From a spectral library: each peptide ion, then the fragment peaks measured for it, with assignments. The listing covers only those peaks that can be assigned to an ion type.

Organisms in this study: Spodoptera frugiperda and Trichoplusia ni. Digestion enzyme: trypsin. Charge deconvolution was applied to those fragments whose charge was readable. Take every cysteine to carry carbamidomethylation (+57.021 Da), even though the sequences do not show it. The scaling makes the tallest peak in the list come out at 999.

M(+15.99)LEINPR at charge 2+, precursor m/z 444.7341
175.119 <39> (y1+) / 197.129 <62> (b2-CH4SO+)
233.132 <447> (a2+) / 255.145 <129> (y2-NH3+)
261.127 <139> (b2+) / 272.172 <192> (y2+)
326.171 <58> (b3-CH4SO+) / 369.187 <79> (y3-NH3+)
386.215 <187> (y3+) / 390.170 <92> (b3+)
499.299 <532> (y4+) / 610.330 <138> (y5-H2O+)
628.342 <999> (y5+) / 741.427 <322> (y6+)
Match probability: 0.99

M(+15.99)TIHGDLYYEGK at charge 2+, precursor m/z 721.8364
129.102 <165> (y1-H2O+) / 136.076 <215> (imm. Y)
147.113 <127> (y1+) / 204.135 <768> (y2+)
249.089 <187> (b2+) / 315.167 <156> (y3-H2O+)
496.249 <192> (y4+) / 541.251 <685> (y9++)
671.277 <170> (b6+) / 713.332 <174> (prec-NH3++)
944.435 <999> (y8+) / 1081.513 <512> (y9+)
Match probability: 0.99

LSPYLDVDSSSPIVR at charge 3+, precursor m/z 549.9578
136.076 <135> (imm. Y) / 173.128 <146> (a2+)
175.072 <42> (internal SS) / 175.119 <178> (y1+)
185.165 <247> (internal IV-CO) / 201.123 <147> (b2+)
213.160 <266> (internal IV) / 233.129 <163> (internal PY-CO)
242.666 <232> (y4++) / 261.125 <264> (internal PY)
286.179 <59> (y5++) / 374.207 <59> (internal PYL)
387.274 <55> (y3+) / 467.301 <44> (y4-NH3+)
484.325 <999> (y4+) / 489.236 <427> (internal PYLD)
571.361 <343> (y5+) / 588.304 <48> (internal PYLDV)
658.400 <232> (y6+) / 703.334 <145> (internal PYLDVD)
745.421 <271> (y7+) / 860.446 <302> (y8+)
1074.552 <60> (y10+) / 1187.631 <122> (y11+)
Match probability: 0.99

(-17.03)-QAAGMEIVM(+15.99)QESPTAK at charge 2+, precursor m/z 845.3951
129.102 <83> (y1-H2O+) / 147.113 <122> (y1+)
226.119 <65> (a3+) / 254.113 <114> (b3+)
261.092 <221> (internal ME) / 311.135 <999> (b4+)
319.198 <64> (y3+) / 414.183 <129> (a5+)
416.250 <716> (y4+) / 442.174 <569> (b5+)
503.283 <313> (y5+) / 571.216 <592> (b6+)
632.322 <121> (y6+) / 684.305 <114> (b7+)
743.354 <135> (y7-NH3+) / 760.385 <117> (y7+)
843.421 <120> (y8-CH4SO+) / 907.417 <320> (y8+)
942.486 <548> (y9-CH4SO+) / 1006.485 <552> (y9+)
1055.566 <276> (y10-CH4SO+) / 1119.568 <92> (y10+)
1184.619 <220> (y11-CH4SO+)
Match probability: 0.99